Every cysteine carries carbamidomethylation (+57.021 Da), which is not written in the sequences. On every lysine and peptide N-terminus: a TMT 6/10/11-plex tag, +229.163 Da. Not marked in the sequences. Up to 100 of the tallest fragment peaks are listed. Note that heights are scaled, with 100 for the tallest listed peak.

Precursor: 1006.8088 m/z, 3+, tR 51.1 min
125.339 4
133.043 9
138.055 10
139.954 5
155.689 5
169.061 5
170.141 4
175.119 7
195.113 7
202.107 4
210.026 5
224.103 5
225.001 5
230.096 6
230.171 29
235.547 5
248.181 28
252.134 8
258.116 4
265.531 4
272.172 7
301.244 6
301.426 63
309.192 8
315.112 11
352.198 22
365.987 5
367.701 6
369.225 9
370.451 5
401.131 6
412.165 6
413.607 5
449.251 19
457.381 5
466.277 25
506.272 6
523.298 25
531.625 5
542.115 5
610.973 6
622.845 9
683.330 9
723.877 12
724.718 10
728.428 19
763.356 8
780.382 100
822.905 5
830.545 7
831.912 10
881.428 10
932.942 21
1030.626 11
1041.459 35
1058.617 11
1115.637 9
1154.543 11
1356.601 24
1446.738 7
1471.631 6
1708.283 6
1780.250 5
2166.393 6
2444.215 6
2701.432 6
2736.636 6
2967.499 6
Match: VRPYIAEGESDTDSDLCTPCGPPPR 99%
Mods: only the fixed ones
Formula: C124[13C]4H201N34[15N]O45S2
Calculated mass: 3017.4062 Da
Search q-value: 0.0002
Neutral mass: 3017.405 Da
Stretches of unproven order: V1-E7, S10-D11, S14-D15
Peak assignments:
mz,ion
133.043,Imm-C(cam)
175.119,y1
195.113,internal PP
230.171,cleaved tag
252.134,internal GPP
272.172,y2
301.244,a1
315.112,internal PCG
352.198,y3-NH3
369.225,y3
412.165,internal PCGP
449.251,y4-NH3
466.277,y4
506.272,y5-NH3
523.298,y5
622.845,b9²⁺
683.330,y6
723.877,b11²⁺
728.428,b4-NH3
763.356,y7-NH3
780.382,y7
822.905,b13-H2O²⁺
831.912,b13²⁺
881.428,y8
932.942,b15²⁺
1030.626,a7
1041.459,y9
1058.617,b7
1115.637,b8
1154.543,y10
1356.601,y12
1446.738,b11
1471.631,y13

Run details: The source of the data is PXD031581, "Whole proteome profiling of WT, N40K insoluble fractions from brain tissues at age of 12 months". Sample origin: Mus musculus. Experimental condition: run type: fraction series; material: hippocampus; time: 12 months of age; extract: RIPA-insoluble fraction (8 M urea, 2% SDS); tmt mix: wild type and N40K transgenic; fraction: 30. Cleavage enzyme: trypsin. The measurements used Q Exactive HF as the mass spectrometer and HCD for fragmentation.